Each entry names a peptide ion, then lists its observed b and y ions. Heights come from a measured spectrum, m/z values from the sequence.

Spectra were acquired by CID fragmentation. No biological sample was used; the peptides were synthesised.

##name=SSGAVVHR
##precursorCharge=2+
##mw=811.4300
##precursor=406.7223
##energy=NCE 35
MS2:
175.119 [43.99] (y1)
232.093 [13.00] (b3)
255.661 [8.00] (y4^2+)
291.180 [8.00] (y5^2+)
303.130 [34.01] (b4)
312.178 [37.99] (y2)
319.690 [100.00] (y6^2+)
363.206 [35.01] (y7^2+)
402.198 [1.00] (b5)
411.246 [27.00] (y3)
501.267 [7.00] (b6)
510.315 [75.98] (y4)
581.352 [13.00] (y5)
638.373 [66.99] (y6)
725.405 [2.00] (y7)
END

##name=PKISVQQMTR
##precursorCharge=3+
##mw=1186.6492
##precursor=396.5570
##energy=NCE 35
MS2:
175.119 [8.00] (y1)
204.107 [2.00] (y3^2+)
226.155 [9.00] (b2)
263.173 [7.00] (b5^2+)
268.136 [13.00] (y4^2+)
276.167 [28.00] (y2)
327.203 [21.00] (b6^2+)
332.166 [14.00] (y5^2+)
339.239 [7.00] (b3)
381.700 [3.00] (y6^2+)
407.207 [56.01] (y3)
425.216 [3.00] (y7^2+)
426.271 [4.00] (b4)
456.752 [5.00] (b8^2+)
481.758 [13.00] (y8^2+)
507.276 [5.00] (b9^2+)
525.340 [18.01] (b5)
535.266 [100.00] (y4)
545.805 [16.00] (y9^2+)
653.398 [8.00] (b6)
663.324 [9.00] (y5)
781.457 [2.00] (b7)
END

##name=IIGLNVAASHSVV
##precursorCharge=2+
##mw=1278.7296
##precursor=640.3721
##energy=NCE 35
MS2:
227.175 [6.00] (b2)
284.197 [6.00] (b3)
397.281 [4.00] (b4)
441.246 [3.00] (y4)
488.782 [3.00] (b10^2+)
511.324 [8.00] (b5)
528.278 [8.00] (y5)
532.298 [25.00] (b11^2+)
581.833 [100.00] (b12^2+)
583.830 [5.00] (y12^2+)
599.315 [10.00] (y6)
610.392 [11.00] (b6)
670.352 [23.00] (y7)
681.429 [6.00] (b7)
752.466 [5.00] (b8)
769.420 [9.00] (y8)
839.499 [1.00] (b9)
883.463 [20.00] (y9)
976.557 [4.00] (b10)
996.547 [3.00] (y10)
1053.569 [40.99] (y11)
1063.589 [8.00] (b11)
1162.658 [5.00] (b12)
END

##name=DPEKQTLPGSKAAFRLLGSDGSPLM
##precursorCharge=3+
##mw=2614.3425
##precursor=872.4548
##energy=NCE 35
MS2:
342.130 [2.00] (b3)
360.195 [23.00] (y3)
447.227 [1.00] (y4)
470.225 [3.00] (b4)
483.748 [1.00] (b9^2+)
504.249 [3.00] (y5)
598.283 [2.00] (b5)
619.276 [2.00] (y6)
626.830 [1.00] (b12^2+)
662.349 [2.00] (b13^2+)
699.331 [3.00] (b6)
706.308 [5.00] (y7)
735.883 [2.00] (b14^2+)
763.329 [13.00] (y8)
812.415 [18.01] (b7)
813.934 [21.00] (b15^2+)
825.438 [1.00] (y16^2+)
902.475 [13.00] (y18^2+)
927.018 [42.99] (b17^2+)
955.528 [12.00] (b18^2+)
959.017 [4.00] (y19^2+)
989.497 [2.00] (y10)
999.044 [21.00] (b19^2+)
1009.541 [8.00] (y20^2+)
1053.521 [3.00] (b10)
1056.558 [29.00] (b20^2+)
1073.570 [15.00] (y21^2+)
1085.069 [7.00] (b21^2+)
1128.585 [100.00] (b22^2+)
1137.617 [7.00] (y22^2+)
1145.598 [2.00] (y11)
1177.111 [3.00] (b23^2+)
1202.139 [2.00] (y23^2+)
1233.653 [13.00] (b24^2+)
1292.667 [2.00] (y12)
1363.704 [2.00] (y13)
1434.741 [2.00] (y14)
END

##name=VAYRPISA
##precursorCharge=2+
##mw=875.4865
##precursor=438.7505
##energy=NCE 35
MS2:
171.113 [29.00] (b2)
177.087 [22.00] (y2)
290.171 [1.00] (y3)
334.176 [3.00] (b3)
350.711 [4.00] (b6^2+)
353.698 [5.00] (y6^2+)
387.224 [12.00] (y4)
394.227 [50.00] (b7^2+)
490.277 [12.00] (b4)
543.325 [9.00] (y5)
700.414 [40.99] (b6)
706.388 [100.00] (y6)
777.425 [13.00] (y7)
787.446 [7.00] (b7)
END

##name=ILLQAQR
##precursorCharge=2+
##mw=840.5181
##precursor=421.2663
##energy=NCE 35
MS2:
175.119 [3.00] (y1)
227.175 [42.99] (b2)
303.178 [5.00] (y2)
308.182 [18.99] (y5^2+)
340.259 [9.00] (b3)
364.724 [4.00] (y6^2+)
374.215 [15.00] (y3)
468.318 [5.00] (b4)
502.273 [27.00] (y4)
539.355 [3.00] (b5)
615.357 [100.00] (y5)
667.414 [2.00] (b6)
728.441 [6.00] (y6)
END

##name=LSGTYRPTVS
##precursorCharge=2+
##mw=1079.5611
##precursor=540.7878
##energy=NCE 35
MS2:
201.123 [11.00] (b2)
205.118 [2.00] (y2)
280.164 [2.00] (y5^2+)
359.193 [9.00] (b4)
388.208 [3.00] (b7^2+)
403.219 [18.01] (y4)
438.732 [2.00] (b8^2+)
440.730 [4.00] (y8^2+)
484.246 [10.00] (y9^2+)
488.267 [100.00] (b9^2+)
522.256 [24.00] (b5)
559.320 [15.00] (y5)
678.357 [24.00] (b6)
722.383 [30.00] (y6)
775.410 [4.00] (b7)
823.431 [6.00] (y7)
876.457 [8.00] (b8)
880.452 [46.00] (y8)
967.484 [10.00] (y9)
975.526 [6.00] (b9)
END

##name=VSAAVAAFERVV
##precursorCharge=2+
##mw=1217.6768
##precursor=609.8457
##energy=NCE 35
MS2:
258.145 [6.45] (b3)
329.182 [12.90] (b4)
428.250 [12.90] (b5)
445.758 [6.45] (y8^2+)
481.277 [6.45] (y9^2+)
499.287 [22.58] (b6)
502.298 [54.83] (y4)
516.795 [6.45] (y10^2+)
551.306 [100.00] (b11^2+)
560.311 [3.23] (y11^2+)
570.325 [3.23] (b7)
720.404 [45.17] (y6)
791.441 [38.72] (y7)
961.547 [6.45] (y9)
1032.584 [16.13] (y10)
END

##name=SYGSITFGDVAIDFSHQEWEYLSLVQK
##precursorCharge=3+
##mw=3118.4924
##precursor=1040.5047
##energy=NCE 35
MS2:
395.156 [1.00] (b4)
487.324 [1.00] (y4)
490.277 [6.00] (y8^2+)
508.240 [2.00] (b5)
574.356 [4.00] (y5)
609.288 [2.00] (b6)
647.838 [1.00] (y10^2+)
687.440 [3.00] (y6)
711.867 [2.00] (y11^2+)
756.356 [4.00] (b7)
780.396 [4.00] (y12^2+)
813.378 [2.00] (b8)
823.912 [2.00] (y13^2+)
849.394 [2.00] (b16^2+)
850.503 [3.00] (y7)
897.446 [5.00] (y14^2+)
913.423 [2.00] (b17^2+)
928.405 [2.00] (b9)
954.960 [6.00] (y15^2+)
977.945 [4.00] (b18^2+)
979.546 [4.00] (y8)
1011.502 [10.00] (y16^2+)
1027.473 [2.00] (b10)
1047.021 [2.00] (y17^2+)
1070.984 [2.00] (b19^2+)
1096.555 [7.00] (y18^2+)
1098.510 [2.00] (b11)
1135.505 [2.00] (b20^2+)
1154.068 [5.00] (y19^2+)
1165.625 [3.00] (y9)
1182.579 [56.01] (y20^2+)
1211.594 [4.00] (b12)
1217.037 [2.00] (b21^2+)
1256.113 [52.00] (y21^2+)
1273.579 [3.00] (b22^2+)
1294.668 [2.00] (y10)
1306.637 [100.00] (y22^2+)
1317.095 [2.00] (b23^2+)
1326.621 [2.00] (b13)
1363.179 [22.00] (y23^2+)
1373.637 [2.00] (b24^2+)
1406.695 [8.00] (y24^2+)
1422.726 [4.00] (y11)
1423.171 [3.00] (b25^2+)
1435.206 [30.00] (y25^2+)
1473.690 [1.00] (b14)
1487.201 [2.00] (b26^2+)
1560.722 [1.00] (b15)
END

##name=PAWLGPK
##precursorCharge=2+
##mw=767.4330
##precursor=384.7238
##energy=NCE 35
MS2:
147.113 [3.00] (y1)
169.097 [22.00] (b2)
244.166 [4.00] (y2)
301.187 [21.00] (y3)
355.176 [12.00] (b3)
414.271 [12.00] (y4)
468.261 [6.00] (b4)
525.282 [5.00] (b5)
600.350 [100.00] (y5)
622.335 [4.00] (b6)
671.388 [62.01] (y6)
END